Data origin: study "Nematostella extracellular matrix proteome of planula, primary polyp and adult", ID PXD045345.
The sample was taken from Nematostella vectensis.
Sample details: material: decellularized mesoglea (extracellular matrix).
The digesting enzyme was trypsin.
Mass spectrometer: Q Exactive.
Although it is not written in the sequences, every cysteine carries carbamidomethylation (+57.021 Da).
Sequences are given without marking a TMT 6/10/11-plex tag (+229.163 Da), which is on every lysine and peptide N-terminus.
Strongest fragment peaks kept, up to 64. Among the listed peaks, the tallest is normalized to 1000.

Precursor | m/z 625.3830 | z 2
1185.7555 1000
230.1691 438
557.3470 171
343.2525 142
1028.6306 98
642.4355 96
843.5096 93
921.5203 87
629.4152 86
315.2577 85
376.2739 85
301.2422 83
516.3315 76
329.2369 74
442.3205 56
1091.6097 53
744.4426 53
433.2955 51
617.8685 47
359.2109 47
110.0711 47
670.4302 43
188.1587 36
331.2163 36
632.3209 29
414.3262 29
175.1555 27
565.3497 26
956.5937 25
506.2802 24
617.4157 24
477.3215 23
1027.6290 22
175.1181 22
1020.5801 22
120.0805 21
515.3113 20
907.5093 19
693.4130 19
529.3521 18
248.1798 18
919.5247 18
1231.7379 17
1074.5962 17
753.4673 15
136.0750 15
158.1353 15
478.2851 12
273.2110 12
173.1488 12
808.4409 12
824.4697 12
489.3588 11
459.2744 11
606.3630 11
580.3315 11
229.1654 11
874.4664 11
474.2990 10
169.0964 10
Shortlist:
- IVDIM[+15.9949]GK, 0.99
Modified residues: oxidation on M5 | Chemical formula: C50[13C]8H102N10[15N]2O15S | Theoretical neutral mass: 1248.7517 Da | Error: -0.2 ppm | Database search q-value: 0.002 | Protein match: Glycerol-3-phosphate dehydrogenase (NEMVEDRAFT_v1g246617, A7SPN7) | Residues: 531-537 | Organism: Nematostella vectensis | Precursor neutral mass: 1248.751 Da | Order not shown by the fragments: none
Ions assigned: y1 +K at 376.2739, y2 +G at 433.2955, y3 +M[+15.9949] at 580.3315, y4 +I at 693.4130, y5 +D at 808.4409, y6 +V at 907.5093, b1 +I at 343.2525, b2 +V at 442.3205, b3 +D at 557.3470, b4 +I at 670.4302, y3-CH4SO at 516.3315, y4-CH4SO at 629.4152, y5-CH4SO at 744.4426, y6-CH4SO at 843.5096, b5-CH4SO at 753.4673, a1 at 315.2577, a2 at 414.3262, a3 at 529.3521, a4 at 642.4355, whole tag at 230.1691